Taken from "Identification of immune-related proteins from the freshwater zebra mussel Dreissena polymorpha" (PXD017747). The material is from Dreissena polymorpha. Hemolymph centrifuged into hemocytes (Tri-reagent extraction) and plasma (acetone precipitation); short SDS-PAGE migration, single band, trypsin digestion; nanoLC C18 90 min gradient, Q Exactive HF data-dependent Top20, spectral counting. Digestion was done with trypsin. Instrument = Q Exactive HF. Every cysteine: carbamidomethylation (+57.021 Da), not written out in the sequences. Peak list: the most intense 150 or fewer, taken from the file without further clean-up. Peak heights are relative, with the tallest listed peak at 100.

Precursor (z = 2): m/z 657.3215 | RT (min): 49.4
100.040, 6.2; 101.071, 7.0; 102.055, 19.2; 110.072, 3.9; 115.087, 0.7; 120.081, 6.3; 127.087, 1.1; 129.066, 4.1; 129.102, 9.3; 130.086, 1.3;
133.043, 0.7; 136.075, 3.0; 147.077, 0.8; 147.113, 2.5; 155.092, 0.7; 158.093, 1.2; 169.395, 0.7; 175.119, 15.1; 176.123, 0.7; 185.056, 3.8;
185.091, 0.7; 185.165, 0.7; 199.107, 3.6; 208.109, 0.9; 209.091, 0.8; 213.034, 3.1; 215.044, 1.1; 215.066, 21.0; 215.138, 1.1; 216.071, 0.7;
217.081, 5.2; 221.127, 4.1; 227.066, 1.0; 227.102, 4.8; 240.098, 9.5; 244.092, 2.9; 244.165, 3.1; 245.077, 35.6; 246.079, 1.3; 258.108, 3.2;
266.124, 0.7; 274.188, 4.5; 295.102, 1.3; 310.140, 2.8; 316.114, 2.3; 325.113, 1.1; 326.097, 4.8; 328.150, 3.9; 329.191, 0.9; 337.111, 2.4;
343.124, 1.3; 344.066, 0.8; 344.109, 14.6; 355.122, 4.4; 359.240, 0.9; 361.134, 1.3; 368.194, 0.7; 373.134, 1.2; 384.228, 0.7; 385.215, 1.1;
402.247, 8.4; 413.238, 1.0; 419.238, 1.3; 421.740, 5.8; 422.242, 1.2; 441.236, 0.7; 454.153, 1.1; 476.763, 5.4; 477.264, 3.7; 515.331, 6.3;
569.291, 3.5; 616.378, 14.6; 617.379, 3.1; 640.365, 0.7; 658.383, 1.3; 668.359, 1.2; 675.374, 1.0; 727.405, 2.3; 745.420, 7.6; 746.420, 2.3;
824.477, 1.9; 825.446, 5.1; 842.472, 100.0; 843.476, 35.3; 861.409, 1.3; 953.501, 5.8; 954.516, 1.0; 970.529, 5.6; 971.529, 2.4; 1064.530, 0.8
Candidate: [+42.0106]-GDEQPETLQVR [99%]
Modified residues: acetylation on the N-terminus; Molecular formula: C54H88N16O22; Monoisotopic mass: 1312.6259 Da; Precursor mass error: +1.9 ppm; Explained intensity: 84%; Backbone bonds with an ion: 10 of 10; Protein match: PDZ and LIM domain protein Zasp (DPMN_030917, A0A9D4RIS3); Residues: 2-12; Precursor neutral mass: 1312.628 Da
Identified fragments:
mz,ion
842.472,y_7
245.077,internal-DE
843.476,y_7 M+1
215.066,b_2
102.055,Imm-E
175.119,y_1
616.378,y_5
344.109,b_3
240.098,internal-EQ-H2O
402.247,y_3
745.420,y_6
101.071,Imm-Q
515.331,y_4
100.040,b_1
421.740,y_7 2+
953.501,y_8-NH3
970.529,y_8
476.763,y_8-H2O 2+
217.081,internal-DE-CO
825.446,y_7-NH3
326.097,b_3-H2O
227.102,internal-PE
274.188,y_2
355.122,internal-DEQ-H2O
328.150,internal-PET
477.264,y_8-H2O 2+ M+1
199.107,internal-PE-CO
569.291,internal-PETLQ
258.108,internal-EQ
617.379,y_5 M+1
310.140,internal-PET-H2O
971.529,y_8 M+1
727.405,y_6-H2O
746.420,y_6 M+1
316.114,a_3
246.079,internal-DE M+1
668.359,internal-PETLQV
422.242,y_7 2+ M+1
373.134,internal-DEQ
158.093,y_1-NH3
385.215,y_3-NH3
215.138,internal-TL
454.153,b_4-H2O
227.066,internal-DE-H2O
209.091,internal-PE-H2O
441.236,internal-PETL
176.123,y_1 M+1
216.071,b_2 M+1